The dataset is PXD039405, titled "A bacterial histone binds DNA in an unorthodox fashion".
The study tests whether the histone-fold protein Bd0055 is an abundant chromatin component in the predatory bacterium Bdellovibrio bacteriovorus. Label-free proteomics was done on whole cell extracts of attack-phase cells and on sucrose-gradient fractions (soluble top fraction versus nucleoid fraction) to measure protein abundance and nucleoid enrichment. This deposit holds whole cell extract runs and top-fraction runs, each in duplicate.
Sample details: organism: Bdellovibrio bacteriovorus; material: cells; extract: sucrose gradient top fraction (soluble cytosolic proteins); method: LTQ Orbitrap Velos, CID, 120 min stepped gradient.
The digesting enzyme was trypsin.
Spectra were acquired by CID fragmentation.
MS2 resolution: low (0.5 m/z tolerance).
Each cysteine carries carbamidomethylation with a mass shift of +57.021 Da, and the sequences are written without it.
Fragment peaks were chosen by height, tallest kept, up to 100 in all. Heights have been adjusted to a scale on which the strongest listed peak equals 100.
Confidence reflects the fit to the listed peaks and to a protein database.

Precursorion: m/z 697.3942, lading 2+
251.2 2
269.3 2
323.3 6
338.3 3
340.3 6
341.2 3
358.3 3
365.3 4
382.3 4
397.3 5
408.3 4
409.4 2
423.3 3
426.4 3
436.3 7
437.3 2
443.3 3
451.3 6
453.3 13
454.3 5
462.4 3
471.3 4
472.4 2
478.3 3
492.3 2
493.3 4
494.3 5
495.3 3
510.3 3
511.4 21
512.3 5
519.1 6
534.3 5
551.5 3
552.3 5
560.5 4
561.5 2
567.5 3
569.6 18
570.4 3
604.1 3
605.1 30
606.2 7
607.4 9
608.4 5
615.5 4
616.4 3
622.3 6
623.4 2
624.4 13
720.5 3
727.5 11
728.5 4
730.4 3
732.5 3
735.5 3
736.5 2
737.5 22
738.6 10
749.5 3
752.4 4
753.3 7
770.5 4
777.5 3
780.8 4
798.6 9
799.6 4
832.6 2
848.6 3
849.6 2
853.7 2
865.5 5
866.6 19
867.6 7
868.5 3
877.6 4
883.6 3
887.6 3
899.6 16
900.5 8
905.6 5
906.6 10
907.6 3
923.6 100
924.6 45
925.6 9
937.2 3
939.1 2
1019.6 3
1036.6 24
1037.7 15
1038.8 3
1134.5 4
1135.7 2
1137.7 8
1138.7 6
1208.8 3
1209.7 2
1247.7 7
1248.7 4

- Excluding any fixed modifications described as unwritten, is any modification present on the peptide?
  No reportable modification.

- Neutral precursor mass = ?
  1392.774 Da, found by subtracting 1.00728 from the m/z and multiplying the difference by 2.

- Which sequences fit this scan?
  ANATLGEIINHLK, probability 99%

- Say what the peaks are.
  397.3 y(3)
511.4 y(4)
624.4 y(5)
737.5 y(6)
866.6 y(7)
923.6 y(8)
1036.6 y(9)
1137.7 y(10)
569.6 y(10)++
1208.8 y(11)
605.1 y(11)++
358.3 b(4)
471.3 b(5)
770.5 b(8)
883.6 b(9)
1247.7 b(12)
493.3 y(4)-H2O
494.3 y(4)-NH3
607.4 y(5)-NH3
720.5 y(6)-NH3
848.6 y(7)-H2O
905.6 y(8)-H2O
906.6 y(8)-NH3
1019.6 y(9)-NH3
340.3 b(4)-H2O
453.3 b(5)-H2O
510.3 b(6)-H2O
752.4 b(8)-H2O
865.5 b(9)-H2O
443.3 a(5)
512.3 y(4) M+1
738.6 y(6) M+1
867.6 y(7) M+1
907.6 y(8)-NH3 M+1
924.6 y(8) M+1
1037.7 y(9) M+1
1138.7 y(10) M+1
1209.7 y(11) M+1
1248.7 b(12) M+1

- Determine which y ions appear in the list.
  y3, y4, y5, y6, y7, y8, y9, y10 and y11.